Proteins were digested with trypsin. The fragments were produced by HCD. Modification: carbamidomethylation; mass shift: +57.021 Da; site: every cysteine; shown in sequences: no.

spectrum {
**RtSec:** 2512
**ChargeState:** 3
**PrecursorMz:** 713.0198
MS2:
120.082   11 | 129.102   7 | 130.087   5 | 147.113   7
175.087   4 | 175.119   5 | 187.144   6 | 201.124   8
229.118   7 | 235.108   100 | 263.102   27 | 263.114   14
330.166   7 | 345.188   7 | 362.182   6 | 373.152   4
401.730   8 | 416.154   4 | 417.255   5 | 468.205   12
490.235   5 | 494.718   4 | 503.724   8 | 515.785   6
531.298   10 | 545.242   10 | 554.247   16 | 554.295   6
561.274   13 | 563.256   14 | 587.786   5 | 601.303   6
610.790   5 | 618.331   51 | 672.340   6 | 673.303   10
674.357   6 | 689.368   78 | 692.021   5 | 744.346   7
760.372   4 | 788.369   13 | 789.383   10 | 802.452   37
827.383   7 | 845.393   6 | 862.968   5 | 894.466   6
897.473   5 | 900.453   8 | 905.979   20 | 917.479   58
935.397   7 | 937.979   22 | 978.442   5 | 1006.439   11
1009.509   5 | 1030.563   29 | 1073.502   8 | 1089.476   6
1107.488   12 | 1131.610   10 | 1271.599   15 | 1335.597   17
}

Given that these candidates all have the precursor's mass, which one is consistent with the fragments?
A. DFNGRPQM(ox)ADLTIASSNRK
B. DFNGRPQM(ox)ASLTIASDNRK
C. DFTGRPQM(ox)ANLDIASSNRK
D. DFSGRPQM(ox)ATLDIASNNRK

D fits best.

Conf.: 0.99
Ions assigned: 147.113 (y1); 417.255 (y3); 531.298 (y4); 618.331 (y5); 689.368 (y6); 345.188 (y6++); 802.452 (y7); 401.730 (y7++); 917.479 (y8); 1030.563 (y9); 515.785 (y9++); 1131.610 (y10); 894.466 (y16++); 937.979 (y17++); 263.102 (b2); 563.256 (b5); 788.369 (b7); 935.397 (b8); 468.205 (b8++); 1006.439 (b9); 503.724 (b9++); 1107.488 (b10); 554.247 (b10++); 610.790 (b11++); 1335.597 (b12); 129.102 (y1-H2O); 130.087 (y1-NH3); 601.303 (y5-NH3); 672.340 (y6-NH3); 900.453 (y8-NH3); 905.979 (y17-CH4SO++); 545.242 (b5-H2O); 494.718 (b9-H2O++); 1089.476 (b10-H2O); 1271.599 (b12-CH4SO); 235.108 (a2); 760.372 (a7); 978.442 (a9); 201.124 (internal LD-CO); 229.118 (internal LD); 330.166 (internal TLD); 373.152 (internal PQM(ox)); 120.082 (immonium F)